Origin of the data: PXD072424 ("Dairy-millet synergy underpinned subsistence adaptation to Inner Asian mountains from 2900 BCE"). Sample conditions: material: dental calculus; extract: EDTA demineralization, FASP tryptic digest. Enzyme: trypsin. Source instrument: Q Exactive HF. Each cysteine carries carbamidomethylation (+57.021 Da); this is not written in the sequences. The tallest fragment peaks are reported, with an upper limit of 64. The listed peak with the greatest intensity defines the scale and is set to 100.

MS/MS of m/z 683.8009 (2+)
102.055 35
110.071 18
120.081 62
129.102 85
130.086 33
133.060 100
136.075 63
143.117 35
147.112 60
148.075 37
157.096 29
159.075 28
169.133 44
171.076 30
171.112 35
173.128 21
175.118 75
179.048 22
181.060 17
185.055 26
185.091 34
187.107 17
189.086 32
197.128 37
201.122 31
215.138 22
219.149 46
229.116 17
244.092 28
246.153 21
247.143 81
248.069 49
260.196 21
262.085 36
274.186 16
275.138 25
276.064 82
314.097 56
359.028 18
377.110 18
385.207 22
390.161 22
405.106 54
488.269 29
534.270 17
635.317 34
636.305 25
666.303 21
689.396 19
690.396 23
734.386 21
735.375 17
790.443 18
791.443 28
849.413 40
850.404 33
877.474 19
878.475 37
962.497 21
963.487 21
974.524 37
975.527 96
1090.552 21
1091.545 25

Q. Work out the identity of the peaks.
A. imm. E (102.06) | y1-18 (129.10) | y1-17 (130.09) | y1 (147.11) | a2 (248.07) | y2 (260.20) | b2 (276.06) | a3 (377.11) | b3 (405.11) | y4 (534.27) | y5 (635.32) | y6 (734.39) | y7 (849.41) | y8 (962.50) | y9 (1091.55)

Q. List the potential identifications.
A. N(+0.98)CELDVTCNIK, probability 99%

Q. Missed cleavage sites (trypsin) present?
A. Zero missed sites.

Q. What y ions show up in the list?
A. y1, y2, y4, y5, y6, y7, y8 and y9.

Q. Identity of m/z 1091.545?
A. m/z 1091.545 corresponds to y9, i.e. the last 9 residues (ELDVTCNIK), charge 1+.

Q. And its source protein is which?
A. Coagulation factor IX (F9, P00740), residues 127 to 137.